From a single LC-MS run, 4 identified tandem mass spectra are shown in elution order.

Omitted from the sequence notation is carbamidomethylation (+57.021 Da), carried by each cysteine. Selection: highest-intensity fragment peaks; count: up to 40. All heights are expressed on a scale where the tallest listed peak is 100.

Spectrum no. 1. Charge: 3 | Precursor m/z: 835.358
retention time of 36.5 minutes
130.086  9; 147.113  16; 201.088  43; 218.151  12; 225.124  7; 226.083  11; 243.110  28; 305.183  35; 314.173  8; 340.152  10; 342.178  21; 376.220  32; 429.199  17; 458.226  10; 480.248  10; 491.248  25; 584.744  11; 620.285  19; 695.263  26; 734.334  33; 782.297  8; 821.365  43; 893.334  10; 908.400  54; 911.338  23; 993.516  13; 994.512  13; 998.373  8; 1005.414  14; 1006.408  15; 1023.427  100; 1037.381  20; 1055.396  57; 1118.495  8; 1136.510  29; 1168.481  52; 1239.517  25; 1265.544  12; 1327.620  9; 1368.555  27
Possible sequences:
#1 (pyro)-QESHTESESGLAELDSSNEDAGTK	secure
Modifications: cyclisation to pyroglutamate on the N-terminus
Matched peaks: [(1023.427, "y_10"), (1055.396, "b_10"), (908.400, "y_9"), (1168.481, "b_11"), (821.365, "y_8"), (201.088, "AE internal"), (305.183, "y_3"), (734.334, "y_7"), (376.220, "y_4"), (1136.510, "y_11"), (1368.555, "b_13"), (695.263, "b_6"), (491.248, "y_5"), (1239.517, "b_12"), (911.338, "b_8"), (1037.381, "b_10-18"), (620.285, "y_6"), (429.199, "AELD internal"), (147.113, "y_1"), (1006.408, "y_10-17"), (1005.414, "y_10-18"), (1265.544, "y_12"), (584.744, "b_11^2"), (893.334, "b_8-18"), (130.086, "y_1-17"), (998.373, "b_9"), (1118.495, "y_11-18"), (782.297, "b_7"), (314.173, "LAE internal")]

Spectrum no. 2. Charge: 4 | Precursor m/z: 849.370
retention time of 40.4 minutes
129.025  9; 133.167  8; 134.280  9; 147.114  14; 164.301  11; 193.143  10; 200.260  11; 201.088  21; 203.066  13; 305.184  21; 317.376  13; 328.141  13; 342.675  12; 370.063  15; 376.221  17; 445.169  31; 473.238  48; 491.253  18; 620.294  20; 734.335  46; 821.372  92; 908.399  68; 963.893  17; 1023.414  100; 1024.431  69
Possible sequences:
#1 SDAGNPVTMQESHTESESGLAELDSSNEDAGTK via the M+1 peak	probable
Modifications: none
Matched peaks: [(1023.414, "y_10"), (821.372, "y_8"), (908.399, "y_9"), (473.238, "y_5-18"), (734.335, "y_7"), (445.169, "b_5"), (201.088, "AE internal"), (305.184, "y_3"), (620.294, "y_6"), (491.253, "y_5"), (963.893, "b_19-18^2"), (376.221, "y_4"), (147.114, "y_1"), (203.066, "b_2")]

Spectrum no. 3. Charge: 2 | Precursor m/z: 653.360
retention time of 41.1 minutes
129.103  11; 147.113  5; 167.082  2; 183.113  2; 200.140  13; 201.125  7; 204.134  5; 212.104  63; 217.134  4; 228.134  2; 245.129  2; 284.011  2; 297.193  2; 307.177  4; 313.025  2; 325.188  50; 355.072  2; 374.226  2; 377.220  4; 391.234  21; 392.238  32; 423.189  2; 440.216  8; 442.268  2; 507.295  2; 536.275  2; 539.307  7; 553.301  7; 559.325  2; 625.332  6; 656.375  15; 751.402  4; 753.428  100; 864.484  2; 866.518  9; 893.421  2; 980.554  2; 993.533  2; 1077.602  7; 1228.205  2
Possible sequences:
#1 N(deam)IPNLPPGGGLAGK	probable
Modifications: deamidation on N1
Matched peaks: [(753.428, "y_9"), (212.104, "PN internal"), (325.188, "IPN internal"), (656.375, "y_8"), (200.140, "NL-28 internal"), (129.103, "y_1-18"), (866.518, "y_10"), (440.216, "b_4"), (201.125, "a_2"), (553.301, "b_5"), (1077.602, "y_12"), (539.307, "y_12^2"), (204.134, "y_2"), (147.113, "y_1"), (377.220, "y_9^2"), (980.554, "y_11"), (228.134, "NL internal"), (536.275, "b_5-17"), (423.189, "b_4-17"), (559.325, "y_7")]

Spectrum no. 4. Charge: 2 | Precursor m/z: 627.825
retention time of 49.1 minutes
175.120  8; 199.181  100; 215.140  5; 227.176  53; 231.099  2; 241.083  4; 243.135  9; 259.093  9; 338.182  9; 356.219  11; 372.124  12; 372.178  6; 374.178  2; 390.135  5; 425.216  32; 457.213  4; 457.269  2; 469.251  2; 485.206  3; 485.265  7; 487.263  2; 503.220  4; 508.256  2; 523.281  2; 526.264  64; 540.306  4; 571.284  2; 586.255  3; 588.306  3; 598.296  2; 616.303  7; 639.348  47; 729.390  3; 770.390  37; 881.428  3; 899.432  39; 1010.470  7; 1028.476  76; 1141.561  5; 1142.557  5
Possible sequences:
#1 LLEEMLTSYR	secure
Modifications: none
Matched peaks: [(199.181, "a_2"), (1028.476, "y_8"), (526.264, "y_4"), (227.176, "b_2"), (639.348, "y_5"), (899.432, "y_7"), (770.390, "y_6"), (425.216, "y_3"), (372.124, "EEM-18 internal"), (356.219, "b_3"), (259.093, "EE internal"), (338.182, "y_2"), (243.135, "LE internal"), (175.120, "y_1"), (616.303, "b_5"), (485.265, "b_4"), (1010.470, "y_8-18"), (372.178, "LEE internal"), (1142.557, "y_9 iso1"), (1141.561, "y_9"), (390.135, "EEM internal"), (215.140, "LT internal"), (241.083, "EE-18 internal"), (503.220, "LEEM internal"), (588.306, "a_5"), (881.428, "y_7-18"), (729.390, "b_6"), (598.296, "b_5-18"), (457.269, "a_4"), (231.099, "EE-28 internal"), (374.178, "EML internal"), (508.256, "y_4-18"), (571.284, "y_9^2")]

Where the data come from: Source species: Homo sapiens. Fragmented using HCD.